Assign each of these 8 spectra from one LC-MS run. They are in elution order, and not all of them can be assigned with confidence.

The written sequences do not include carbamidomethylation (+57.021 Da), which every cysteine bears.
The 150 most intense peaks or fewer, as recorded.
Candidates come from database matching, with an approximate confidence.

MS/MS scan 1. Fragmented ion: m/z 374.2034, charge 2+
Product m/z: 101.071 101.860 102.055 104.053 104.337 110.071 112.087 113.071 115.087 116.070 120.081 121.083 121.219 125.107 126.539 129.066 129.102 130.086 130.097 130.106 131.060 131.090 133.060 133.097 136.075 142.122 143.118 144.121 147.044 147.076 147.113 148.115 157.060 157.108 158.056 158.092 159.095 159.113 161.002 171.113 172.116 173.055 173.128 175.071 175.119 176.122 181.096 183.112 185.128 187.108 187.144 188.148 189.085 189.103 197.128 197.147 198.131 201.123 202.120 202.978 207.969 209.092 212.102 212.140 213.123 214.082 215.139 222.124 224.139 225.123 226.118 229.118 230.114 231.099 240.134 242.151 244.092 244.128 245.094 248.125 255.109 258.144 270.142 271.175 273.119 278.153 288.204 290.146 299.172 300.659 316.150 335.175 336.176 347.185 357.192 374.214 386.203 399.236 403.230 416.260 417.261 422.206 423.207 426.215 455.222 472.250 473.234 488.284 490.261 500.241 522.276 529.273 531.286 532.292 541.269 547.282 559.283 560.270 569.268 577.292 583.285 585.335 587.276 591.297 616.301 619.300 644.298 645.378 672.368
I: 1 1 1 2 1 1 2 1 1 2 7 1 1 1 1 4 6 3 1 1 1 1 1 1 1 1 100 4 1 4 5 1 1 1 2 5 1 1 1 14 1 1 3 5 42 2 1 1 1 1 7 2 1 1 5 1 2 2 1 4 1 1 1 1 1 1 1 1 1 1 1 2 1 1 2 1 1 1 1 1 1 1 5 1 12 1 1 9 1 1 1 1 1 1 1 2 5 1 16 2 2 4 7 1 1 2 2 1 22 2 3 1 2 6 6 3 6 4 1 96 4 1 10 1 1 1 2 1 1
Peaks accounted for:
175.119: y1 +R
290.146: y2 +D
403.230: y3 +L
490.261: y4 +S
577.292: y5 +S
171.113: b2 +GL
258.144: b3 +S
157.108: y1-18
158.092: y1-17
273.119: y2-17
386.203: y3-17
472.250: y4-18
473.234: y4-17
559.283: y5-18
560.270: y5-17
672.368: y6-18
240.134: b3-18
143.118: a2
147.076: int(SS-28)
157.060: int(SS-18)
173.128: int(LS-28)
175.071: int(SS)
183.112: int(LS-18)
201.123: int(LS)
229.118: int(LD)
316.150: int(SLD)
112.087: imm. R-17
144.121: a2+i
159.095: y1-17+i
172.116: b2+i
176.122: y1+i
Candidates, best first:
* GLSSLDR, probability 75%

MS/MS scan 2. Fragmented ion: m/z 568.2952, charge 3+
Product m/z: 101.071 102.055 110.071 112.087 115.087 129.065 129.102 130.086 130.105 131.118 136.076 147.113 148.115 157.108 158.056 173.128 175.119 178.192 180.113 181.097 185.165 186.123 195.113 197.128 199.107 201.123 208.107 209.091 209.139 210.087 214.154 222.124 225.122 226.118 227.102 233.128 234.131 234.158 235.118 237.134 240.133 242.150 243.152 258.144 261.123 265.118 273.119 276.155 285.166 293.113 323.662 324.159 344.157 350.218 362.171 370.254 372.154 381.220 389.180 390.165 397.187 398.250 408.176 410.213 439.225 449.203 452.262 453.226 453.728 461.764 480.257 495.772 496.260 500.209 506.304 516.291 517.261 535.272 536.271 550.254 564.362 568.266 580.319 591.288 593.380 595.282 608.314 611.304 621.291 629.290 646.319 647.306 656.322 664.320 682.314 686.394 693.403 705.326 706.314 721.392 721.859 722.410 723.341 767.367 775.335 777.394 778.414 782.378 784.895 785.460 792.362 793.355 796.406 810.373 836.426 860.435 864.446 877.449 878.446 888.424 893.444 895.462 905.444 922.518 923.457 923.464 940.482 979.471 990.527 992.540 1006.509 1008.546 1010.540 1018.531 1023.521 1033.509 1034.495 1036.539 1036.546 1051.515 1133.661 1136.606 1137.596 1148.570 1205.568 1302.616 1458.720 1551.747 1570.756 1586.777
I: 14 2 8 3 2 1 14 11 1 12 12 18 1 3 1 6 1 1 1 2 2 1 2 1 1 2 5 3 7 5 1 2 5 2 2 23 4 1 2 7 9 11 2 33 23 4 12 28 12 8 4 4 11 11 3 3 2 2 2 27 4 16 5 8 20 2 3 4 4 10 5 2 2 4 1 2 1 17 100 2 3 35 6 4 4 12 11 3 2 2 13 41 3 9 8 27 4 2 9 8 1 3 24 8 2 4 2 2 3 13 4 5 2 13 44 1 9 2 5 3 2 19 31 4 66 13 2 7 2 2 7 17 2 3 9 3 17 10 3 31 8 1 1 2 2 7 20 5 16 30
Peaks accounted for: nothing assigned
Candidates, best first: no confident match

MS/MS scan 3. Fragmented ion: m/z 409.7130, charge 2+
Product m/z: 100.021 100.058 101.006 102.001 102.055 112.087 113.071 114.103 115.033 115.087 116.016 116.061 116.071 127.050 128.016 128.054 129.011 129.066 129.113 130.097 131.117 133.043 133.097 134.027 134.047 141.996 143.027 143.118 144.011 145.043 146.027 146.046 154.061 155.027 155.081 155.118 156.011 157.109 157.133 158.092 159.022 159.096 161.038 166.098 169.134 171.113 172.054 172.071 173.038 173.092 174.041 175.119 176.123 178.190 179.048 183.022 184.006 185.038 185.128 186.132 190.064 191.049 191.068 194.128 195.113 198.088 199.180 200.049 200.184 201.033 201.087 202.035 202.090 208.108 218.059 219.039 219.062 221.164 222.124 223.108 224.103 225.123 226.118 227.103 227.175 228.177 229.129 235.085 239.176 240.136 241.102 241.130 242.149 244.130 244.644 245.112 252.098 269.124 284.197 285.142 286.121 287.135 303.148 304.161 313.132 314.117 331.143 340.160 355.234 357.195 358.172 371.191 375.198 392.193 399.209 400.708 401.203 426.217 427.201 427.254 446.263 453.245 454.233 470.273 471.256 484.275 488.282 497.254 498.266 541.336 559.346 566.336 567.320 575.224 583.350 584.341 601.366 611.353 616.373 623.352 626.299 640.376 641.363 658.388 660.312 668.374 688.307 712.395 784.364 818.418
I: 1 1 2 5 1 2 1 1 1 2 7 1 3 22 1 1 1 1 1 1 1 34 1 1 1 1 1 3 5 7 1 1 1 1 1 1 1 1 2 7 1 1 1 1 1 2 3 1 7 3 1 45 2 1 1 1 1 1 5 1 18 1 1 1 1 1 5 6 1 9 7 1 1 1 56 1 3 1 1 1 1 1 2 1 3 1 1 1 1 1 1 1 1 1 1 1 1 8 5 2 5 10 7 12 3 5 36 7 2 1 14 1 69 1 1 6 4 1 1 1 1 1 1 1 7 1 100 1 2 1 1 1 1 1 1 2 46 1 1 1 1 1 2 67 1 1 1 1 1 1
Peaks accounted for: nothing assigned
Candidates, best first: unidentified

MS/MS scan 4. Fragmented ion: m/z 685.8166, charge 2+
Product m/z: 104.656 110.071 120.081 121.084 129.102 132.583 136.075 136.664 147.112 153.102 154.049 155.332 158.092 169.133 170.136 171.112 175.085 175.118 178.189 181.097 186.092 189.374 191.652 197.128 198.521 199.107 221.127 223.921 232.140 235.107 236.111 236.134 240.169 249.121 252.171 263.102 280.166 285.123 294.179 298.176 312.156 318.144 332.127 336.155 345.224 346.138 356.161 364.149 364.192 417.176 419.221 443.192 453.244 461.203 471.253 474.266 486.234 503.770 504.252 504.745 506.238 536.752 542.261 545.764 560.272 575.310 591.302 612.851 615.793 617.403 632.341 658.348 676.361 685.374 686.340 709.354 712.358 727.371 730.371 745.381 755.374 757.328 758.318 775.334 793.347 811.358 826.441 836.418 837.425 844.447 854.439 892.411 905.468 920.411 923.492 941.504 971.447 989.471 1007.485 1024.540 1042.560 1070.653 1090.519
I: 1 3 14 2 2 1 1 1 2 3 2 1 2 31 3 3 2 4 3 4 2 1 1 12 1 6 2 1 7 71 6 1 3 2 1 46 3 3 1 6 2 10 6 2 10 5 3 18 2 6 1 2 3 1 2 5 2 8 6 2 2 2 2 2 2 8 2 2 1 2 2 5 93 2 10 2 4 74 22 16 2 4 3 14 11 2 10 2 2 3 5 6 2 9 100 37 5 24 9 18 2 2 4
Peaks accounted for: nothing assigned
Candidates, best first: no confident match

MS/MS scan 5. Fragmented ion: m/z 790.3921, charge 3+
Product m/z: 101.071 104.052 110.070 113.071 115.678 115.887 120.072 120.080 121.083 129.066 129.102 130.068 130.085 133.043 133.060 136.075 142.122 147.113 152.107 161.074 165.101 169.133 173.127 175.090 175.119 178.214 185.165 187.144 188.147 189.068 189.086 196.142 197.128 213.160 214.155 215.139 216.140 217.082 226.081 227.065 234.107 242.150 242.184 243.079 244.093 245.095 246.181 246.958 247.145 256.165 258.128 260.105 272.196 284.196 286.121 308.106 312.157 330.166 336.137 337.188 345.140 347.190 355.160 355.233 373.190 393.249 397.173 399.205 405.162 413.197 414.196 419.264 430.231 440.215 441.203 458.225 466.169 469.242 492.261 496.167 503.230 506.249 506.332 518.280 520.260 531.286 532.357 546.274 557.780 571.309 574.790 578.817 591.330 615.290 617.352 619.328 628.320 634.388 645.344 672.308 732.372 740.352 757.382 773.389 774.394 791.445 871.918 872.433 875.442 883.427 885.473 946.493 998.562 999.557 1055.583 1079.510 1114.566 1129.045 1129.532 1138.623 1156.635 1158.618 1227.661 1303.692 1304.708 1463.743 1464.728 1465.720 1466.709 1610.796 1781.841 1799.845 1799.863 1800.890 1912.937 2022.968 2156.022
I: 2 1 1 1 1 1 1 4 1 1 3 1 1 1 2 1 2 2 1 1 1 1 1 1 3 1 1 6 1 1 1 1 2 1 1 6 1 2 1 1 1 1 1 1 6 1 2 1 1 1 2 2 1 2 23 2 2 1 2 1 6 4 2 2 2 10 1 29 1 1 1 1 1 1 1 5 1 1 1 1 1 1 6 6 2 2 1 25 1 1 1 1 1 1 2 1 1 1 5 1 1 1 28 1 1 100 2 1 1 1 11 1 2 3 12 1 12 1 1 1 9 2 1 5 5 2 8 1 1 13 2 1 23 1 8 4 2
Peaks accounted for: nothing assigned
Candidates, best first: no reliable match

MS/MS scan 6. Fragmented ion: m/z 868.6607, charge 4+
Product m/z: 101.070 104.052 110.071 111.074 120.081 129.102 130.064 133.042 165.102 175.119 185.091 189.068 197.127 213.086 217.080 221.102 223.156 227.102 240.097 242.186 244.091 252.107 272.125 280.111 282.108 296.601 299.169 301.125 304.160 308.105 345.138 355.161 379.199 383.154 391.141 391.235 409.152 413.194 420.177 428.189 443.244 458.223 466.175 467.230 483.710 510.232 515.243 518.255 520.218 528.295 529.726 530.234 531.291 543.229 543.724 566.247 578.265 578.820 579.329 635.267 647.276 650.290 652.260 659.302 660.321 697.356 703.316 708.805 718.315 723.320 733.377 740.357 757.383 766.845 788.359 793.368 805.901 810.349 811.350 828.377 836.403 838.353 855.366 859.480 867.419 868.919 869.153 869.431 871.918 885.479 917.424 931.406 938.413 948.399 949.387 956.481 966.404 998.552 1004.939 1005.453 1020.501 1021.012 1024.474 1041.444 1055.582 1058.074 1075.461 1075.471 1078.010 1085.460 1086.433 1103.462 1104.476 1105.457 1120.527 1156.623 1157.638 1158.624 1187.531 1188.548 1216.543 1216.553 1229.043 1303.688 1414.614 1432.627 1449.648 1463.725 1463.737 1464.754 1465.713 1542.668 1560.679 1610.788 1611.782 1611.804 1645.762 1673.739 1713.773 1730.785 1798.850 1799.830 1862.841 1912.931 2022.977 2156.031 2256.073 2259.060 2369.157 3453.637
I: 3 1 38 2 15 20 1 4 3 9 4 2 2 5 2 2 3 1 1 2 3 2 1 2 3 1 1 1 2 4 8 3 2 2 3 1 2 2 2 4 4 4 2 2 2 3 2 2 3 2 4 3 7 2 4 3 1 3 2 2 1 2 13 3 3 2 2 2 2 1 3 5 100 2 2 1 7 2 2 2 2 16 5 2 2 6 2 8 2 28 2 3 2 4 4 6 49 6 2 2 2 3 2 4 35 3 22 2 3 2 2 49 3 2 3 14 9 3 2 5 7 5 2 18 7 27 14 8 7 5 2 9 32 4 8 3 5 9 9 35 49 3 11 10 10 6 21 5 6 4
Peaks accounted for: nothing assigned
Candidates, best first: no peptide assigned

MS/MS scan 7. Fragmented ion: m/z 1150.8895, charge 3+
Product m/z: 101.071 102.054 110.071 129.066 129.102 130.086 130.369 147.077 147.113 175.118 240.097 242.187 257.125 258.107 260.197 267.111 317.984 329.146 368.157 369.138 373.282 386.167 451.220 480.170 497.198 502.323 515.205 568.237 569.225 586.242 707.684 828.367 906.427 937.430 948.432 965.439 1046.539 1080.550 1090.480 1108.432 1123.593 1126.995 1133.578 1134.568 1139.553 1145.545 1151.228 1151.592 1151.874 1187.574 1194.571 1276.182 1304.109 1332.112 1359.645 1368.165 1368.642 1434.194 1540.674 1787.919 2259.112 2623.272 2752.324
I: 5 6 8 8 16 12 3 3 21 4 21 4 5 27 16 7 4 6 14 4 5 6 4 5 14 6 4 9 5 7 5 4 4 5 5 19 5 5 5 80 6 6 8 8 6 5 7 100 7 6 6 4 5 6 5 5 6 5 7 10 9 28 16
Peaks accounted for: nothing assigned
Candidates, best first: unknown

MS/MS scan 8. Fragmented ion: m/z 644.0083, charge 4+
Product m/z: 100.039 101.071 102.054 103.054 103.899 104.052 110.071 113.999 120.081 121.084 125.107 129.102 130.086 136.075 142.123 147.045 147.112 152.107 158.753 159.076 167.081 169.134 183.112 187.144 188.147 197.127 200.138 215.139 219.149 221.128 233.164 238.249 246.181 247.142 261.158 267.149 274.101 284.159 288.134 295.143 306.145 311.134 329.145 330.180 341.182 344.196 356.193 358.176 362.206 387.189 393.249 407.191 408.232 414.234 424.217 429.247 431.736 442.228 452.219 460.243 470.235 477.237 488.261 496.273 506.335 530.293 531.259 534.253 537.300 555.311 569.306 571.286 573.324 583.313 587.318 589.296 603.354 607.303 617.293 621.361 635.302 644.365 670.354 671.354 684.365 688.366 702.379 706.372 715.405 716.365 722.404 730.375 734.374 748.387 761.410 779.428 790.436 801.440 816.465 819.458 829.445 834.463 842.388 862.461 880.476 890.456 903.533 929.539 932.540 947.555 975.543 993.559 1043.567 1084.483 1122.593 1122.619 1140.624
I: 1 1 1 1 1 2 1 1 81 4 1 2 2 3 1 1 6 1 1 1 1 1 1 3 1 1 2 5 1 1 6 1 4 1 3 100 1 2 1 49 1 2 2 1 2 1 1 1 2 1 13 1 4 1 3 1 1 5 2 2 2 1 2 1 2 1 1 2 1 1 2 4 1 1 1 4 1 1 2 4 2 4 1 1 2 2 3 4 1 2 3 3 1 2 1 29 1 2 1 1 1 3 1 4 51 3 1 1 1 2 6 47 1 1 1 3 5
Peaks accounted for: nothing assigned
Candidates, best first: no confident match

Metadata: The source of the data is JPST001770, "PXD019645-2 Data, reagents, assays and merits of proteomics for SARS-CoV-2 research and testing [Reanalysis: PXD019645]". Cell line proteomes, deep-scale with peptide fractionation; LC-MS/MS on an Orbitrap Fusion Lumos; reanalysed with MaxQuant. Digestion enzyme: trypsin. The mass spectrometer used for acquisition was Orbitrap Fusion Lumos.